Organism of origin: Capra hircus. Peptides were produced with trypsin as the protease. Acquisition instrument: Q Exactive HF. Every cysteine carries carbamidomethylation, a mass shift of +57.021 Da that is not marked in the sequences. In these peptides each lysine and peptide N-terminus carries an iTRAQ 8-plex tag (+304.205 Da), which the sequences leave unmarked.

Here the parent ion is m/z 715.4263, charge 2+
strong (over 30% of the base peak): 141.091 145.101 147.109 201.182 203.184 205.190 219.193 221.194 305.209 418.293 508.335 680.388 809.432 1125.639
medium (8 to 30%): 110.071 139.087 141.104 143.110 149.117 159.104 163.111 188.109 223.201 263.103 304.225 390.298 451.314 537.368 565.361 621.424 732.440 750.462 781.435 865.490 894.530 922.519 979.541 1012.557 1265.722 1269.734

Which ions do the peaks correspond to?
y_1 451.314
y_2 508.335
y_3 621.424
y_4 750.462
y_5 865.490
y_6 1012.557
b_1 418.293
b_2 565.361
b_3 680.388
b_4 809.432
b_5 922.519
b_6 979.541
a_1 390.298
a_2 537.368
a_4 781.435
tag ion 305.209

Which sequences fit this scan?
LFDELGK [99%]